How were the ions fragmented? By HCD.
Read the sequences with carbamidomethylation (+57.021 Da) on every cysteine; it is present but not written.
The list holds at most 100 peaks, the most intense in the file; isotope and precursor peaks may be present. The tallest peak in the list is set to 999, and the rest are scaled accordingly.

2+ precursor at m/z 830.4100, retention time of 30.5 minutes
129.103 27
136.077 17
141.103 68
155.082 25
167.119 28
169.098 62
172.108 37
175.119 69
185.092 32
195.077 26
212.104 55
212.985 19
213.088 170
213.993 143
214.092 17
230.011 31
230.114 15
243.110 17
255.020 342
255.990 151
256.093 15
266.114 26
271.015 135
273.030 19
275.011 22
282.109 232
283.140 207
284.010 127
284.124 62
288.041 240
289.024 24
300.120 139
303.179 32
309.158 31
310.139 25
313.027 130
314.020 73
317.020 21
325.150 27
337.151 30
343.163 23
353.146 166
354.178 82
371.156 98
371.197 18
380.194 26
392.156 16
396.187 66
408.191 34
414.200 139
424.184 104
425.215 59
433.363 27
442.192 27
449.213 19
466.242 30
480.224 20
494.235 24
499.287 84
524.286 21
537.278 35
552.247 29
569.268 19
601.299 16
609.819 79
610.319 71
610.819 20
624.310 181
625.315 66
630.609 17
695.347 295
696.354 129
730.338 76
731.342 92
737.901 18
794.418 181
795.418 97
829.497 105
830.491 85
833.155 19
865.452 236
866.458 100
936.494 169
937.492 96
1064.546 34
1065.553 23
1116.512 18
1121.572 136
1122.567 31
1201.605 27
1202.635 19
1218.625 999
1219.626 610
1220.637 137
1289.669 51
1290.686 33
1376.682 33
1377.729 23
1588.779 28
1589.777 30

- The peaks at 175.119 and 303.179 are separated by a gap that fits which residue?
  gap=128.060; residue=glutamine (Q); residue mass=128.059

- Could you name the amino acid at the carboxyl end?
  Arginine [R].

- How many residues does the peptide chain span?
  A total of 17 residues.

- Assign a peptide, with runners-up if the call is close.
  - APDSAPGQAAVASAYQR (99%)

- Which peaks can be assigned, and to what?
  Y immonium (136.077) | a2 (141.103) | int. PG (155.082) | b2 (169.098) | y1 (175.119) | int. PD-CO (185.092) | int. ASA-H2O (212.104) | int. PD (213.088) | int. PD iso1 (214.092) | int. ASA (230.114) | b3-H2O (266.114) | int. PDS-H2O (282.109) | int. PGQ (283.140) | b3 (284.124) | int. PDS (300.120) | y2 (303.179) | a4 (343.163) | b4-H2O (353.146) | int. APGQ (354.178) | b4 (371.156) | a5 (414.200) | b5-H2O (424.184) | int. PGQAA (425.215) | b5 (442.192) | y3-NH3 (449.213) | y3 (466.242) | int. PGQAAV (524.286) | y4 (537.278) | y12-NH3²⁺ (601.299) | y12²⁺ (609.819) | y12²⁺ iso1 (610.319) | y12²⁺ iso2 (610.819) | y5 (624.310) | y5 iso1 (625.315) | y6 (695.347) | y6 iso1 (696.354) | y7 (794.418) | y7 iso1 (795.418) | y8 (865.452) | y8 iso1 (866.458) | y9 (936.494) | y9 iso1 (937.492) | y10 (1064.546) | y10 iso1 (1065.553) | y11 (1121.572) | y11 iso1 (1122.567) | y12-NH3 (1201.605) | y12 (1218.625) | y12 iso1 (1219.626) | y12 iso2 (1220.637) | y13 (1289.669) | y14 (1376.682) | y16 (1588.779) | y16 iso1 (1589.777)